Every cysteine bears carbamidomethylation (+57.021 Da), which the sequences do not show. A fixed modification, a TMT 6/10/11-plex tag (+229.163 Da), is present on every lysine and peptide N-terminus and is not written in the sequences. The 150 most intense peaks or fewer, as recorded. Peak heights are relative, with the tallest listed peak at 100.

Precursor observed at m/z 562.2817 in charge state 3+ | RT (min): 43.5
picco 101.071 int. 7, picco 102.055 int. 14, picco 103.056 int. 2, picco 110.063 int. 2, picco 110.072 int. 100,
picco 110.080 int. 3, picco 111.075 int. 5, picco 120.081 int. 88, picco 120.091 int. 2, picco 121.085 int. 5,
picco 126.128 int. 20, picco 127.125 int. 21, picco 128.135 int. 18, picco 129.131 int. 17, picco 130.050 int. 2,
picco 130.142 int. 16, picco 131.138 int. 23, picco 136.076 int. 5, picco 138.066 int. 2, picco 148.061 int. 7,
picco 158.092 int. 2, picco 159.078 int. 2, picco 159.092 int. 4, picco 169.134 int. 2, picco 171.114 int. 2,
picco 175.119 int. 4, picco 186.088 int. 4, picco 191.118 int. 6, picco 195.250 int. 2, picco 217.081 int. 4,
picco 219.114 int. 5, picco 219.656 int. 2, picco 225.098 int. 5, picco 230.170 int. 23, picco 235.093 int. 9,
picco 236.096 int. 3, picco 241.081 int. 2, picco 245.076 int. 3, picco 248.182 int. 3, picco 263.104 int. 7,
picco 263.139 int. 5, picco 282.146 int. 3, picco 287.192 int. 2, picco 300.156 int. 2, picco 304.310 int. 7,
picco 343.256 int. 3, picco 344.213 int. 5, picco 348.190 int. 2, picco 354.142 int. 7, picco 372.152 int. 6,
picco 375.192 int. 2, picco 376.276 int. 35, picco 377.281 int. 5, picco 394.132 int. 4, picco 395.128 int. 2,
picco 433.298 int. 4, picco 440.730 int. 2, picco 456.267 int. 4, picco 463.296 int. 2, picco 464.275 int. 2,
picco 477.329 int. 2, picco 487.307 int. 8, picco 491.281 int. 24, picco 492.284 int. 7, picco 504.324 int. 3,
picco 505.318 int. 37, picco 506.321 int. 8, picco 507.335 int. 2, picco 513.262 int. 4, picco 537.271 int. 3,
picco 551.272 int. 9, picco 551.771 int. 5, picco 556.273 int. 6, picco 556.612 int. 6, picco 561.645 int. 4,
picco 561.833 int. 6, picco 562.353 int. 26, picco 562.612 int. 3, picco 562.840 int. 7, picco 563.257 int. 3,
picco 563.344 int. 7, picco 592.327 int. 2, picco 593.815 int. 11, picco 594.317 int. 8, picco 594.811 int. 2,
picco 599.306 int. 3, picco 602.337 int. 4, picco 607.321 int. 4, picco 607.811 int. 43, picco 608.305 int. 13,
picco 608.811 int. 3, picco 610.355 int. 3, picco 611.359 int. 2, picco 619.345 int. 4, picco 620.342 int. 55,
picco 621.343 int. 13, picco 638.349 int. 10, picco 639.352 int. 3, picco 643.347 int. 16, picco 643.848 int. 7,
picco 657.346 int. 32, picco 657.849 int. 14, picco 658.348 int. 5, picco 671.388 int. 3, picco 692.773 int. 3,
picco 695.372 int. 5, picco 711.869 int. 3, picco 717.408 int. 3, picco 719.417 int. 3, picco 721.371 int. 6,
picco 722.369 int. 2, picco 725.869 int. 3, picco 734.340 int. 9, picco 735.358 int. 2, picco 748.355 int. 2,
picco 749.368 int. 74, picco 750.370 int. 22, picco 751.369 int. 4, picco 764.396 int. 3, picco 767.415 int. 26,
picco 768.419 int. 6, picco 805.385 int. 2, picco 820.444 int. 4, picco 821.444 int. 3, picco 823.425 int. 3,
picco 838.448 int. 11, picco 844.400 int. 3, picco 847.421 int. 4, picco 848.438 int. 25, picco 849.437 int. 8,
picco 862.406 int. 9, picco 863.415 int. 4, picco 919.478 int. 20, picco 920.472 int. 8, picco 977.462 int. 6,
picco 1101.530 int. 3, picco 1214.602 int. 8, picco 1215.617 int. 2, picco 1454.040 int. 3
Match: no reliable match

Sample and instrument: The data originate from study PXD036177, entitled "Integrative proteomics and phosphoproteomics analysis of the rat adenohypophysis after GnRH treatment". The biological material was derived from Rattus norvegicus. Protease for the digest: trypsin. The spectra come from Q Exactive HF, and fragmentation was by HCD.